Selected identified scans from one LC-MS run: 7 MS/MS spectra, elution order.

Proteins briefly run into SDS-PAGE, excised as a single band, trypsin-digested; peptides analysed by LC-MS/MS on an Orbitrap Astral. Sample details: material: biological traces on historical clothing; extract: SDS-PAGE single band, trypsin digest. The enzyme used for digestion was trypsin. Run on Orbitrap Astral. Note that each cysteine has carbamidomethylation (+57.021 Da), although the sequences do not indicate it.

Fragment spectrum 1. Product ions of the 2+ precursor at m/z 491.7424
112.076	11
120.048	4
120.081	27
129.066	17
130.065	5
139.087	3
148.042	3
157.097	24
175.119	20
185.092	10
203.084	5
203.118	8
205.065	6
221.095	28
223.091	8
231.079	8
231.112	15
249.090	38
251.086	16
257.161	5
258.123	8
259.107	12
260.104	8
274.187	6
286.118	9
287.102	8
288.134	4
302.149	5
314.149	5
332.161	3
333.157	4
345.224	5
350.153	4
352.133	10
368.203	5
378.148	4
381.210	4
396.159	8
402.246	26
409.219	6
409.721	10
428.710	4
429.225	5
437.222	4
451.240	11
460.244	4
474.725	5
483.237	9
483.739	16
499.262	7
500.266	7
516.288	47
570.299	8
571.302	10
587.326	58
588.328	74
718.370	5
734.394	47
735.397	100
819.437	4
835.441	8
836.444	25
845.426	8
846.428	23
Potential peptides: {"M[Oxidation]TFANGAVR": "99%"}
Matched intensity: 44%
Order not fixed by the main ion series: none
Assignments: 120.05 (a1); 120.08 (immonium F); 129.07 (int(GA)); 175.12 (y1); 185.09 (b2-CH4SO); 221.10 (a2); 231.08 (b2-H2O); 249.09 (b2); 257.16 (y2-NH3); 274.19 (y2); 332.16 (b3-CH4SO); 333.16 (int(FAN)); 345.22 (y3); 378.15 (b3-H2O); 396.16 (b3); 402.25 (y4); 409.22 (y8-H2O++); 499.26 (y5-NH3); 516.29 (y5); 570.30 (y6-NH3); 587.33 (y6); 734.39 (y7); 835.44 (y8)

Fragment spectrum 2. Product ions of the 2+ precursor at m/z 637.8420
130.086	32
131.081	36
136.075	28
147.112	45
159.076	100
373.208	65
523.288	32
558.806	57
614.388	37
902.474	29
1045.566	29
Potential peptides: {"SAAGCTIKLPEK": "90%"}
Matched intensity: 94%
Order not fixed by the main ion series: S1-A2, G4-I7, K8-L9, P10-E11
Assignments: 130.09 (y1-NH3); 131.08 (a2); 147.11 (y1); 159.08 (b2); 373.21 (y3); 523.29 (y9++); 558.81 (y10++); 614.39 (y5); 902.47 (b9); 1045.57 (y9)

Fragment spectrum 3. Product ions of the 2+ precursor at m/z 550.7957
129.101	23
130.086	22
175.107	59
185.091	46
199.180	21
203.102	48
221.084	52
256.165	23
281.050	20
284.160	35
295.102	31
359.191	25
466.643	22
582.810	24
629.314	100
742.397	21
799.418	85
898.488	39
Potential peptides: {"TTVGLGWNPR": "90%"}
Matched intensity: 66%
Order not fixed by the main ion series: G6-R10
Assignments: 175.11 (a2); 185.09 (b2-H2O); 203.10 (b2); 284.16 (b3-H2O); 359.19 (b4); 629.31 (y5); 742.40 (y6); 799.42 (y7); 898.49 (y8)

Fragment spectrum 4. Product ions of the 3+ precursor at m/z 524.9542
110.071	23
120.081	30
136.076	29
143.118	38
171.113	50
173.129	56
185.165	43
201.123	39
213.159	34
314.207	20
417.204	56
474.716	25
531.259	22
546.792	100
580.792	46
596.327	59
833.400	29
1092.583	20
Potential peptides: {"SILVVLDPEHAHSR": "90%"}
Matched intensity: 55%
Order not fixed by the main ion series: S1-I2, P8-R14
Assignments: 110.07 (immonium H); 173.13 (a2); 185.17 (int(LV-CO)); 201.12 (b2); 213.16 (int(LV)); 314.21 (b3); 417.20 (y7++); 474.72 (y8++); 531.26 (y9++); 580.79 (y10++); 833.40 (y7)

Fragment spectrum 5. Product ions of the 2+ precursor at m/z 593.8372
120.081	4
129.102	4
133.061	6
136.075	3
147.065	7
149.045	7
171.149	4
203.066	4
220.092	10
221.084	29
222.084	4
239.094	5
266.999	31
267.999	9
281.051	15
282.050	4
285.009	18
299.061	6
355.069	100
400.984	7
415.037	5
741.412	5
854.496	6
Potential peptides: {"KIAEVEALISN": "90%"}
Matched intensity: 11%
Order not fixed by the main ion series: K1-A7
Assignments: 133.06 (y1); 203.07 (y2-NH3); 220.09 (y2); 741.41 (b7); 854.50 (b8)

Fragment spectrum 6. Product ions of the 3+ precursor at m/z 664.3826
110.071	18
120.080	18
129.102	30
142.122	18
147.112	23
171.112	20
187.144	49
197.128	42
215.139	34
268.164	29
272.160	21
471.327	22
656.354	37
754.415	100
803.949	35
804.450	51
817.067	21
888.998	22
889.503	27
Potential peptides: {"LTAVVPVHFINEEAPVKK": "90%"}
Matched intensity: 94%
Order not fixed by the main ion series: L1-T2, A3-V4, P6-V7, H8-A14, P15-K17
Assignments: 110.07 (immonium H); 120.08 (immonium F); 129.10 (y1-H2O); 147.11 (y1); 171.11 (int(AV)); 187.14 (a2); 197.13 (b2-H2O); 215.14 (b2); 268.16 (b3-H2O); 272.16 (int(TAV)); 471.33 (y4); 656.35 (y11++); 754.42 (y13++); 803.95 (y14++); 804.45 (y14++ 13C); 889.00 (y16++); 889.50 (y16++ 13C)

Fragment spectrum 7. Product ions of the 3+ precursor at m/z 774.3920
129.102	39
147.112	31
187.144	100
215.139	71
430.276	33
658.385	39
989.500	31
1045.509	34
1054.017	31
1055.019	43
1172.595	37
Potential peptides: {"TLETNYGELKDNDAVIDAAIR": "90%"}
Matched intensity: 77%
Order not fixed by the main ion series: T1-L2, T4-K10, D11-V15, I16-D17, A18-R21
Assignments: 187.14 (a2); 215.14 (b2); 430.28 (y4); 658.39 (y6); 989.50 (y18++); 1045.51 (y19-NH3++); 1054.02 (y19++); 1172.60 (y11)